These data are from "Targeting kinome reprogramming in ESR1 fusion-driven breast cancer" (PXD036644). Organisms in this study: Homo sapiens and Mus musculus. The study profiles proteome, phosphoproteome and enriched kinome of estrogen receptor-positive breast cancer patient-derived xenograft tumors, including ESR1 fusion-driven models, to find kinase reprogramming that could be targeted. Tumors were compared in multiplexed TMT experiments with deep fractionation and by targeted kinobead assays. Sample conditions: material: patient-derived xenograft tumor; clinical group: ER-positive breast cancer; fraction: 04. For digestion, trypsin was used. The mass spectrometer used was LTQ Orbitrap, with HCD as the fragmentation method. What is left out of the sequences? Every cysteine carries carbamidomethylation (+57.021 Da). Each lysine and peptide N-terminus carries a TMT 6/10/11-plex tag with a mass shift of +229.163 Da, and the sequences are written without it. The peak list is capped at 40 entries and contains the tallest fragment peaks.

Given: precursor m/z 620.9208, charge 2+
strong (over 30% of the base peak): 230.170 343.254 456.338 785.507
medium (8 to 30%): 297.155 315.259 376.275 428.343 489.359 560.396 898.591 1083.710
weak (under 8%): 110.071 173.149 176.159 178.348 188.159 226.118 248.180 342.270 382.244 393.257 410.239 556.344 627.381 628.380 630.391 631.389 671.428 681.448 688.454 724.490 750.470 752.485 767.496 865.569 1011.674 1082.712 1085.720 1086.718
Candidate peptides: {"LIPQALK": 0.99}
Formula: C53[13C]8H107N11[15N]2O13 | Calculated monoisotopic mass: 1239.8320 Da | Mass error: -4.0 ppm | Bond coverage: 6 of 6 | Observed mass: 1239.827 Da
Peak labels: int(PQ) (226.118); whole tag (230.170); int(PQA) (297.155); a1 (315.259); b1 (343.254); y1 (376.275); y5^2+ (393.257); int(IPQA) (410.239); a2 (428.343); b2 (456.338); y2 (489.359); y3 (560.396); y4-NH3 (671.428); b4 (681.448); y4 (688.454); a5 (724.490); b5 (752.485); y5 (785.507); b6 (865.569); y6 (898.591)